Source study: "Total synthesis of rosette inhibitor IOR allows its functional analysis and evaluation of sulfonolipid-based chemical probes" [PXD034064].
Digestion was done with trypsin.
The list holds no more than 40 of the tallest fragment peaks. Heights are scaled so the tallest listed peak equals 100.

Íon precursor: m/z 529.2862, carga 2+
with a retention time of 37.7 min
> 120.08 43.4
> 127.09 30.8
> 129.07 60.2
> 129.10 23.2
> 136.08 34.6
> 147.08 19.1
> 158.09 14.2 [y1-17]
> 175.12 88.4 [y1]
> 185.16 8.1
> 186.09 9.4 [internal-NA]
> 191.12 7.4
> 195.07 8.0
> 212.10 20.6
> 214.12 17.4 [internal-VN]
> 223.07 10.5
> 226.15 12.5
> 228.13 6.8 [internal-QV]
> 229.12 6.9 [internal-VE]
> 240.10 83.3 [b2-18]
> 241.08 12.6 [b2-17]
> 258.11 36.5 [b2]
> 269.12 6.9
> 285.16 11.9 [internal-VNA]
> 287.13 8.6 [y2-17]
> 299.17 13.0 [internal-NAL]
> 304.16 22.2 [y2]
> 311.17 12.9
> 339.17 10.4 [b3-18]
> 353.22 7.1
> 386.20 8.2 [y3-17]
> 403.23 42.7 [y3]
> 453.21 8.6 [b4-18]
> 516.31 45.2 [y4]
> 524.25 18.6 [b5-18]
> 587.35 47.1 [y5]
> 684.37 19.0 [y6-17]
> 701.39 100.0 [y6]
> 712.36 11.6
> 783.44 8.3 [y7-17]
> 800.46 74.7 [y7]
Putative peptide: EQVNALVER
Estimated confidence: very high, 99%
Calculated monoisotopic mass: 1056.5564 Da
Precursor mass error: +1.4 ppm
Backbone bonds with an ion: 7 of 8
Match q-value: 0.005
Protein match: EF hand family protein (PTSG_07272, F2UIY3)
Species: Salpingoeca rosetta
Stretches of unproven order: E1-Q2